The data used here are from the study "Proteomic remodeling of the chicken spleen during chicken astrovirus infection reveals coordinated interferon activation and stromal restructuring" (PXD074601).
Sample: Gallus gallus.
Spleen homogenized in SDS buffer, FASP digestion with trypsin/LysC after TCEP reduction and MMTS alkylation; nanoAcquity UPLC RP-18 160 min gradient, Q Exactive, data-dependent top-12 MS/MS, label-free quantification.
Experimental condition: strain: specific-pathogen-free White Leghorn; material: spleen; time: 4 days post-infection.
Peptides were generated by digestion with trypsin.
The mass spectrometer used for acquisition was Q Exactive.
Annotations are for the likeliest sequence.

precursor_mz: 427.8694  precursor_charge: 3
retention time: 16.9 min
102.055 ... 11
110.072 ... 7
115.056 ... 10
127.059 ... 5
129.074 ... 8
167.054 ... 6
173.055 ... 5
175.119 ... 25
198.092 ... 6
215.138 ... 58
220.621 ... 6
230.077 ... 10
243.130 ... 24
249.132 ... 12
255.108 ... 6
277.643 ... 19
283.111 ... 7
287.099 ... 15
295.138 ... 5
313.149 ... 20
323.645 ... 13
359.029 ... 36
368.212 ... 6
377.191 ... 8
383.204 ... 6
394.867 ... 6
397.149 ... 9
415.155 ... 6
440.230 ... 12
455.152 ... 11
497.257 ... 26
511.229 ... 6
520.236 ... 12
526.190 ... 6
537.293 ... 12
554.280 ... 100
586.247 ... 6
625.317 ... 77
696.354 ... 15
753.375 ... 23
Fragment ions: [(175.119, "y1"), (220.621, "y4(2+)"), (497.257, "y5"), (249.132, "y5(2+)"), (554.280, "y6"), (277.643, "y6(2+)"), (625.317, "y7"), (696.354, "y8"), (753.375, "y9"), (377.191, "y9(2+)"), (520.236, "y13(2+)"), (586.247, "b7"), (511.229, "y13-H2O(2+)"), (215.138, "a2"), (173.055, "internal GD"), (230.077, "internal GGD"), (287.099, "internal GGGD"), (102.055, "imm(E)"), (110.072, "imm(H)")]
Best match: LEGGGDGAAGGGAHR (99%)
Chemical formula: C50H80N20O20
Monoisotopic mass: 1280.5858 Da
Precursor mass error: +0.5 ppm
Explained intensity: 67%
Cleavages seen: 8 of 14
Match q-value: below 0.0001
Protein's organism: Gallus gallus
Measured neutral mass: 1280.586 Da